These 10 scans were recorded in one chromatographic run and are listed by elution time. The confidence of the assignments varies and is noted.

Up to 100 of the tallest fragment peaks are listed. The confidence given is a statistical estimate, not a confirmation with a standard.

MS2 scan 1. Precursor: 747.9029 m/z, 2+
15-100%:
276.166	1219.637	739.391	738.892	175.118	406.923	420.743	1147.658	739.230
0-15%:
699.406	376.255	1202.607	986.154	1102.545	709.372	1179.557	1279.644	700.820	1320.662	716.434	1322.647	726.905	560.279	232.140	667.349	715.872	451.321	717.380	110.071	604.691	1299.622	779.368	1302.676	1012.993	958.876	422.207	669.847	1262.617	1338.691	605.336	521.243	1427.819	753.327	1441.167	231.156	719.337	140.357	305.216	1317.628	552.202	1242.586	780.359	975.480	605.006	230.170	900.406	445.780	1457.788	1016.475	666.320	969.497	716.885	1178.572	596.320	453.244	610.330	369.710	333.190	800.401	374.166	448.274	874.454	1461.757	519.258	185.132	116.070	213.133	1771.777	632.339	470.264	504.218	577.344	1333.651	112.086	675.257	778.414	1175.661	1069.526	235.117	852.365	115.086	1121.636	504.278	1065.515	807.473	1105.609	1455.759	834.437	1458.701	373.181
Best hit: (tmtpro)-APSRPYQDTR
Probability: 0.90
Modified residues: a TMTpro tag on the N-terminus | Molecular formula: C58[13C]7H104N18[15N]2O20 | Monoisotopic mass: 1493.7911 Da | Precursor mass error: +0.1 ppm | Cleavages seen: 5 of 9 | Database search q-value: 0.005
Marked peaks: {"y1": 175.12, "y2": 276.17, "y4": 519.26, "y6": 779.37, "y9²⁺": 560.28, "b1": 376.26, "b4": 716.43, "b8": 1219.64, "b8²⁺": 610.33, "b9": 1320.66, "y3-H2O": 373.18, "y3-NH3": 374.17, "b4-NH3": 699.41, "b8-NH3": 1202.61, "b9-H2O": 1302.68, "p-H2O²⁺": 738.89, "p-NH3²⁺": 739.39, "imm. R-NH3": 112.09, "whole tag": 305.22}

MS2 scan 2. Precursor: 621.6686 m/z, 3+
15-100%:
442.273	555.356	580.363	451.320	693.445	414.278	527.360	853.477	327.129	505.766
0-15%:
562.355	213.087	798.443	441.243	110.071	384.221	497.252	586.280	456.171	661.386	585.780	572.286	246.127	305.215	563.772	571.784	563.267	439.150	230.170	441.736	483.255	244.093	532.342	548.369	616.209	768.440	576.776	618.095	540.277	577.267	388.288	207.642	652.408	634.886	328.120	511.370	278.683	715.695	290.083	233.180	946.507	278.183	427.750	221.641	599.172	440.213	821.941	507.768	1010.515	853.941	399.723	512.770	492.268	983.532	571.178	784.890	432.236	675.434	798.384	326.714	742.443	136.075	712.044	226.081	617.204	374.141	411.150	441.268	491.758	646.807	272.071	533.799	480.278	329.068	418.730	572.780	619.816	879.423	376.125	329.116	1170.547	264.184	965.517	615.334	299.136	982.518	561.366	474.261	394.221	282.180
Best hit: (tmtpro)-HLPDNEC(cam)IEK(tmtpro)
Probability: 0.99
Modified residues: a TMTpro tag on the N-terminus, carbamidomethylation on C7 and a TMTpro tag on K10 | Molecular formula: C68[13C]14H133N17[15N]4O25S | Monoisotopic mass: 1861.9853 Da | Precursor mass error: -0.7 ppm | Cleavages seen: 9 of 9 | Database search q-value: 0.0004
Marked peaks: {"y1": 451.32, "y2": 580.36, "y3": 693.45, "y4": 853.48, "y5": 982.52, "y5²⁺": 491.76, "b1": 442.27, "b1²⁺": 221.64, "b2": 555.36, "b2²⁺": 278.18, "b3": 652.41, "b4²⁺": 384.22, "b5²⁺": 441.24, "b6": 1010.52, "b6²⁺": 505.77, "b7": 1170.55, "b7²⁺": 585.78, "y2-H2O": 562.36, "y3-H2O": 675.43, "y4-NH3²⁺": 418.73, "y5-NH3²⁺": 483.26, "y6-NH3²⁺": 540.28, "b5-H2O²⁺": 432.24, "b6-NH3²⁺": 497.25, "b7-H2O²⁺": 576.78, "b7-NH3²⁺": 577.27, "a1": 414.28, "a2": 527.36, "internal PD": 213.09, "internal NE-H2O": 226.08, "internal NE": 244.09, "internal PDN": 327.13, "internal LPDN": 440.21, "internal PDNE": 456.17, "imm. H": 110.07, "whole tag": 305.22, "b7²⁺ 13C": 586.28}

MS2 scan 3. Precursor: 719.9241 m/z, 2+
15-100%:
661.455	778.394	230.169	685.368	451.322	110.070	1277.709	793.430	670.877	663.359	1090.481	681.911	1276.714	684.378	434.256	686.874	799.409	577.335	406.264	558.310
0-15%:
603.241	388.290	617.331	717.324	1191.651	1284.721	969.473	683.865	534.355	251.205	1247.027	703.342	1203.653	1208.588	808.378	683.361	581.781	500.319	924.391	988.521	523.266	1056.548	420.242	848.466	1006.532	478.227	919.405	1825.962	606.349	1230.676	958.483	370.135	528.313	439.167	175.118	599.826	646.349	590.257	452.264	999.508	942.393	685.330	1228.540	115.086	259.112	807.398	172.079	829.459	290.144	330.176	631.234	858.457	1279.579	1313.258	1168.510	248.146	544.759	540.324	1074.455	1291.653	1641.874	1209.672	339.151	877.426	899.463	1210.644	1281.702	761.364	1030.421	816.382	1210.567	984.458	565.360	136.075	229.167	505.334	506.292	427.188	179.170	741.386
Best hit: (tmtpro)-ETQDPLK(tmtpro)
Probability: 0.75
Next best: anything else (0.25)
Marked peaks: {"y1": 451.32, "y3": 661.46, "b1": 434.26, "b3": 663.36, "b4": 778.39, "b6": 988.52, "b4-NH3": 761.36, "a1": 406.26}

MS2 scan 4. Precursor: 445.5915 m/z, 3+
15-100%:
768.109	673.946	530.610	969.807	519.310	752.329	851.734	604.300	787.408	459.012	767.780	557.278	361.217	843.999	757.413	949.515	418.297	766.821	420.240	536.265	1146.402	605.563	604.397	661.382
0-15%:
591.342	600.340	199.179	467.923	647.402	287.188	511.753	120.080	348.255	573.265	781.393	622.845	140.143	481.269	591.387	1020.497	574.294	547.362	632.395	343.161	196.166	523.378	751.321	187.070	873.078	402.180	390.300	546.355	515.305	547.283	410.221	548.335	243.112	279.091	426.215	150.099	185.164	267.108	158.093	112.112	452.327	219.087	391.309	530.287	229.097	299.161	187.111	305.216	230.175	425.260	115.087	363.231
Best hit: (tmtpro)-DVLVGADSVR
Probability: 0.90
Modified residues: a TMTpro tag on the N-terminus | Molecular formula: C51[13C]7H100N14[15N]2O19 | Monoisotopic mass: 1333.7526 Da | Precursor mass error: +0.0 ppm | Cleavages seen: 6 of 9 | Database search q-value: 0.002
Marked peaks: {"y3": 361.22, "y5": 547.28, "y6": 604.30, "b1": 420.24, "b2": 519.31, "b3": 632.40, "y1-NH3": 158.09, "a3": 604.40, "whole tag": 305.22}

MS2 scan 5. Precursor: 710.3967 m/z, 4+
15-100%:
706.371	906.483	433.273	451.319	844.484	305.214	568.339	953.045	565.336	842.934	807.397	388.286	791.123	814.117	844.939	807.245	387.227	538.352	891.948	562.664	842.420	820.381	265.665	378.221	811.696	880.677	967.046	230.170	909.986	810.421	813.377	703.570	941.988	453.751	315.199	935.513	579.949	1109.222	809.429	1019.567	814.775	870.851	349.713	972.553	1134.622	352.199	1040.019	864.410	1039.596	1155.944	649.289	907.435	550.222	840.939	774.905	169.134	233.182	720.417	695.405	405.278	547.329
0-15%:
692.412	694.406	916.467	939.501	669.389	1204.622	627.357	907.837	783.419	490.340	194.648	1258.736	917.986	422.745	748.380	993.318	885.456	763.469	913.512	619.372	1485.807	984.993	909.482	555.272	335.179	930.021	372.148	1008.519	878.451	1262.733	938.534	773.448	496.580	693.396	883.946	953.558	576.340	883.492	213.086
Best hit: (tmtpro)-QPVSGAVEGK(tmtpro)EELPDENK(tmtpro)
Probability: 0.90
Modified residues: a TMTpro tag on the N-terminus, a TMTpro tag on K10 and a TMTpro tag on K18 | Molecular formula: C105[13C]21H207N25[15N]6O41 | Monoisotopic mass: 2837.5592 Da | Precursor mass error: -0.5 ppm | Cleavages seen: 8 of 17 | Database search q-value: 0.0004
Marked peaks: {"y1": 451.32, "y3": 694.41, "y4": 809.43, "y5": 906.48, "y6": 1019.57, "b1": 433.27, "b5": 773.45, "b6": 844.48, "b13²⁺": 967.05, "y11-H2O²⁺": 939.50, "a1": 405.28, "internal EGK(tmtpro)": 619.37, "whole tag": 305.21}

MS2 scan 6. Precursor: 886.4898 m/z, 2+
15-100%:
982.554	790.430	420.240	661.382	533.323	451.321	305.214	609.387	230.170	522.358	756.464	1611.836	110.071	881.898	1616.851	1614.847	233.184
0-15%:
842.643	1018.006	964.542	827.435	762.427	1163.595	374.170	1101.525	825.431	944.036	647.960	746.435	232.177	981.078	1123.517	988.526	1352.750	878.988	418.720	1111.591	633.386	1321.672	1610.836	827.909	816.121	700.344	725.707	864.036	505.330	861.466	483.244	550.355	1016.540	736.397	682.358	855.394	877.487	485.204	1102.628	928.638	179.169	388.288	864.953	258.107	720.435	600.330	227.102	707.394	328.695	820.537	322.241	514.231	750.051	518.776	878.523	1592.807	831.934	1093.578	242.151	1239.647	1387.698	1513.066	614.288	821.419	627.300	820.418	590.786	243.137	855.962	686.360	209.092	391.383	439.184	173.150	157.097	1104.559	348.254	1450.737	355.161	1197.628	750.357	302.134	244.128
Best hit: (tmtpro)-DLQEPEFSAK(tmtpro)
Probability: 0.99
Modified residues: a TMTpro tag on the N-terminus and a TMTpro tag on K10 | Molecular formula: C67[13C]14H128N14[15N]4O25 | Monoisotopic mass: 1770.9649 Da | Precursor mass error: +0.1 ppm | Cleavages seen: 8 of 9 | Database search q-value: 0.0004
Marked peaks: {"y1": 451.32, "y2": 522.36, "y3": 609.39, "y4": 756.46, "y6": 982.55, "y7": 1111.59, "y8": 1239.65, "y9": 1352.75, "b1": 420.24, "b2": 533.32, "b3": 661.38, "b4": 790.43, "b6": 1016.54, "b7": 1163.60, "b9": 1321.67, "y6-H2O": 964.54, "y7-H2O": 1093.58, "a2": 505.33, "a3": 633.39, "a6": 988.53, "p-H2O²⁺": 877.49, "internal EP-H2O": 209.09, "internal EP": 227.10, "internal LQ": 242.15, "internal QE": 258.11, "internal QEP": 355.16, "internal PEF": 374.17, "whole tag": 305.21}

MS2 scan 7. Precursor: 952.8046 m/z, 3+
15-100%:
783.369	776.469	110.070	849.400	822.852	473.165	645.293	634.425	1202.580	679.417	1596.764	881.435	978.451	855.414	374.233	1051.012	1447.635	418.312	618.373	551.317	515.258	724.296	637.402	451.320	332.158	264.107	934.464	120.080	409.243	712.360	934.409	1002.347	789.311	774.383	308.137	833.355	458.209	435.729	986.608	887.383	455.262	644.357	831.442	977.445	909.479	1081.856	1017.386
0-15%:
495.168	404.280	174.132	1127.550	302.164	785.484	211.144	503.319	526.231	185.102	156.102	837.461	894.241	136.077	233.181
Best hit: (tmtpro)-GWGEDEPDEESHTPLPPPMK(tmtpro)
Probability: 0.90
Modified residues: a TMTpro tag on the N-terminus and a TMTpro tag on K20 | Molecular formula: C114[13C]14H192N26[15N]4O41S | Monoisotopic mass: 2855.3933 Da | Precursor mass error: -0.5 ppm | Cleavages seen: 7 of 19 | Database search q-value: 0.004
Marked peaks: {"y1": 451.32, "y3": 679.42, "y4": 776.47, "y6": 986.61, "b5": 849.40, "b6": 978.45, "b13²⁺": 887.38, "internal TPLP": 409.24, "imm. H": 110.07}

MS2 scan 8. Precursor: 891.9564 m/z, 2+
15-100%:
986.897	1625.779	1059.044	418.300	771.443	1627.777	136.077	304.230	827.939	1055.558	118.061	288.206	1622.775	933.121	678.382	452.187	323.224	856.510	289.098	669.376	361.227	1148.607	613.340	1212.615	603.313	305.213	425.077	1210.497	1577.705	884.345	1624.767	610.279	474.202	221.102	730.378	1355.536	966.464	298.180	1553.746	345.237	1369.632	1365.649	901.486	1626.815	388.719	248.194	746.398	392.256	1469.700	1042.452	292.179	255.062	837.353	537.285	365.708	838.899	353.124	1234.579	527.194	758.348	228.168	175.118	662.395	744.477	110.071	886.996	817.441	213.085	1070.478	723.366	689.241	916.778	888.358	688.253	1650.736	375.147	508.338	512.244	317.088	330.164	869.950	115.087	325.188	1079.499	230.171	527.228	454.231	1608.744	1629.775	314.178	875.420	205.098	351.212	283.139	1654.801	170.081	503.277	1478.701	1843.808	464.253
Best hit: (tmtpro)-LMEQC(cam)ASLEELR
Probability: 0.90
Modified residues: a TMTpro tag on the N-terminus and carbamidomethylation on C5 | Molecular formula: C68[13C]7H128N18[15N]2O25S2 | Monoisotopic mass: 1781.8976 Da | Precursor mass error: +0.3 ppm | Cleavages seen: 7 of 11 | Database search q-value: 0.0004
Marked peaks: {"y1": 175.12, "y2": 288.21, "y6": 746.40, "y7": 817.44, "y10": 1234.58, "b1": 418.30, "b3": 678.38, "b5": 966.46, "b10-NH3": 1478.70, "whole tag": 305.21}

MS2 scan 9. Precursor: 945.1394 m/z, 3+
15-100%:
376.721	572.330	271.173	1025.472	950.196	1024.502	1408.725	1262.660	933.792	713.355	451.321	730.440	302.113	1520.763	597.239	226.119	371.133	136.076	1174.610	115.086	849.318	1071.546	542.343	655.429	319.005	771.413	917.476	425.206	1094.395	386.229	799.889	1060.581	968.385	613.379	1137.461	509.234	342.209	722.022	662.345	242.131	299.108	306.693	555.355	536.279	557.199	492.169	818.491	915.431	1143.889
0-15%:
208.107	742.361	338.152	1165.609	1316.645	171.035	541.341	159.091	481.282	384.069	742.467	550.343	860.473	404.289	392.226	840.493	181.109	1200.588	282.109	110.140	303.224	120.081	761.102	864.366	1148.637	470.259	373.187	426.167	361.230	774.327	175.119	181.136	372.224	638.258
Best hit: (tmtpro)-VHAASWDEPQFSDNSGAELVITR
Probability: 0.90
Modified residues: a TMTpro tag on the N-terminus | Molecular formula: C118[13C]7H190N32[15N]2O41 | Monoisotopic mass: 2832.4003 Da | Precursor mass error: -1.4 ppm | Cleavages seen: 10 of 22 | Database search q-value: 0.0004
Marked peaks: {"y1": 175.12, "y6": 730.44, "y11": 1174.61, "y13": 1408.73, "b1": 404.29, "b2": 541.34, "b2²⁺": 271.17, "b3²⁺": 306.69, "b4²⁺": 342.21, "b7": 1071.55, "b7²⁺": 536.28, "b8": 1200.59, "b10²⁺": 713.36, "y3-NH3": 372.22, "y8-H2O": 840.49, "b5-H2O²⁺": 376.72, "internal PQF": 373.19, "imm. F": 120.08, "imm. W": 159.09}

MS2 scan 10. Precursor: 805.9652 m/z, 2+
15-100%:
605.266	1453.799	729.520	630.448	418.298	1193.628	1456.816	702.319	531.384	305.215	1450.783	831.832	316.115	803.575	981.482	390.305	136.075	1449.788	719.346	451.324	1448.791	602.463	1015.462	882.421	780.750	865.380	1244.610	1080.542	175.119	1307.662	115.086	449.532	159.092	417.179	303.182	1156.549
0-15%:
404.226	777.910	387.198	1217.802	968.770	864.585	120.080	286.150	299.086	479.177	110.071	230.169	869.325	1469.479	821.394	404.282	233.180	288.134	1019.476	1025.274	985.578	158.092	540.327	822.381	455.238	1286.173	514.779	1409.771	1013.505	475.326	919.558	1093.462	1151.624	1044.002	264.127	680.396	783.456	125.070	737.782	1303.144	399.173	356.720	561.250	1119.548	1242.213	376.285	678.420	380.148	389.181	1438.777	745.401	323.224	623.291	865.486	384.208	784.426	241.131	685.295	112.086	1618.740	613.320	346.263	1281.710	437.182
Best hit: (tmtpro)-LLVHQRM(ox)HTR
Probability: 0.90
Modified residues: a TMTpro tag on the N-terminus and oxidation on M7 | Molecular formula: C63[13C]7H120N22[15N]2O17S | Monoisotopic mass: 1609.9160 Da | Precursor mass error: -0.1 ppm | Cleavages seen: 4 of 9 | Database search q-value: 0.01
Marked peaks: {"y1": 175.12, "y7": 981.48, "y8": 1080.54, "y9": 1193.63, "b1": 418.30, "b2": 531.38, "b3": 630.45, "y1-NH3": 158.09, "a1": 390.31, "a3": 602.46, "imm. H": 110.07, "imm. R-NH3": 112.09, "whole tag": 305.22}

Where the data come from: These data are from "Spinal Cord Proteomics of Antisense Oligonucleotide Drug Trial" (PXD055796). Sample source (organism): Homo sapiens. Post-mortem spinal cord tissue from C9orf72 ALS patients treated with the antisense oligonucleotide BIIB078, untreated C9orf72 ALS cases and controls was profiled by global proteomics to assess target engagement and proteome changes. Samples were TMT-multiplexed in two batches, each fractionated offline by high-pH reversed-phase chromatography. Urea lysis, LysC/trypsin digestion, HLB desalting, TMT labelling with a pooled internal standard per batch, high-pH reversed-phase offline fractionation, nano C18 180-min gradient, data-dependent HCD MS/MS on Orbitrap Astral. The sample: run type: fraction series; material: spinal cord tissue; extract: high-pH reversed-phase peptide fraction; fraction: 60. For digestion, trypsin was used. Instrument: Orbitrap Astral; fragmentation: HCD.